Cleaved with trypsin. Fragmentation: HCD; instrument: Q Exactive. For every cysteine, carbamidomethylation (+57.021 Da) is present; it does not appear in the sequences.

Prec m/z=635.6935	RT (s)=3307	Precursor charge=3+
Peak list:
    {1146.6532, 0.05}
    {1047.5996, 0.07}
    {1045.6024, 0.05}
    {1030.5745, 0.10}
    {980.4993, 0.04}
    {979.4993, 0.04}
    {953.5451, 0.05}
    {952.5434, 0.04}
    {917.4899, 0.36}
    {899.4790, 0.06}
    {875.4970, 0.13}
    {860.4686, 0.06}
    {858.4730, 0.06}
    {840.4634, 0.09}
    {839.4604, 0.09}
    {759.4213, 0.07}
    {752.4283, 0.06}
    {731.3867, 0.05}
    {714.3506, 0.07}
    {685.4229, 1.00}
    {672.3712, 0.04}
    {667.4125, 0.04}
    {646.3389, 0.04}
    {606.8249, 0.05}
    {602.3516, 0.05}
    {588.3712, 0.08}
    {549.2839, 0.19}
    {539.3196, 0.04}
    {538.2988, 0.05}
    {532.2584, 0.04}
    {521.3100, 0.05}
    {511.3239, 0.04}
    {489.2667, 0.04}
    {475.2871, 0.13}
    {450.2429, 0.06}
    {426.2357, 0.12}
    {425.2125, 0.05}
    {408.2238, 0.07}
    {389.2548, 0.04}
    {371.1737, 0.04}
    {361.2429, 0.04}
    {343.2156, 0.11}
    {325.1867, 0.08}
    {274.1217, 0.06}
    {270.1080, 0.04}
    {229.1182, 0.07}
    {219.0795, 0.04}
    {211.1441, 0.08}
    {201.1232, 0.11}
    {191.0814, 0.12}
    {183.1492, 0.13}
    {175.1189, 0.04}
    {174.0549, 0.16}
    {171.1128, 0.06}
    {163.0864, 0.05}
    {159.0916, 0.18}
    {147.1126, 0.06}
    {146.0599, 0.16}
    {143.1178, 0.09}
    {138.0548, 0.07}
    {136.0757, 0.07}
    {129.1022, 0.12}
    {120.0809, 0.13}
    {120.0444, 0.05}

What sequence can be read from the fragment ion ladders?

The precursor at m/z 635.6935, charge 3+, has a neutral mass of 1904.059 Da.

The y ladder begins at 19.018 (water plus a proton) and is read from the C-terminus:
y1 147.1126: +128.0948 = K
y3 361.2429: +214.1303 = a gap that may be L/I + T (this step gives no order)
y4 475.2871: +114.0442 = N
y5 588.3712: +113.0841 = L/I
y6 685.4229: +97.0517 = P
y7 875.4970: +190.0741 = W(+3.99)
y9 1045.6024: +170.1054 = a gap that may be A + V, or G + L/I (this step gives no order)
y10 1146.6532: +101.0508 = T
End of the y ladder to MH+: 758.41 = an open gap

b ions, from the N-terminus, starting at a proton (1.007):
b? 389.2548: +388.2475 = an open gap
b? 549.2839: +160.0291 = C(+57.02)
b? 646.3389: +97.0550 = P
b? 759.4213: +113.0824 = L/I
b? 860.4686: +101.0473 = T
b? 917.4899: +57.0213 = G
b? 1030.5745: +113.0846 = L/I

Putting the steps together: [388.2475 Da]CPLTGLW(+3.99)PLN[214.1303 Da]K. This is not a full sequence. Mass does not tell L from I, so L stands for either.

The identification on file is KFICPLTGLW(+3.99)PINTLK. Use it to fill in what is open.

Gap 388.2475 -> KFI (388.247)
Gap 214.1303 -> TL (214.132)
Total: 1904.059 Da calculated, 1904.059 Da from the precursor.

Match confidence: high, 90%
Labelled peaks: y1 147.1126 | y3 361.2429 | y4 475.2871 | y5 588.3712 | y6 685.4229 | y6^2+ 343.2156 | y7 875.4970 | y9 1045.6024 | y10 1146.6532 | b3 389.2548 | b4 549.2839 | b5 646.3389 | b6 759.4213 | b7 860.4686 | b8 917.4899 | b9 1030.5745 | y1-H2O 129.1022 | y6-H2O 667.4125 | y7-NH3 858.4730 | b4-NH3 532.2584 | b8-H2O 899.4790 | b8-H2O^2+ 450.2429 | internal GL-CO 143.1178 | internal GL 171.1128 | internal PL-CO 183.1492 | internal PL 211.1441 | internal IC 274.1217 | internal PIN 325.1867 | internal ICP 371.1737 | internal PINT 426.2357 | internal PINTL 539.3196 | internal PLTGLW(+3.99) 672.3712 | imm. F 120.0809 | imm. W 159.0916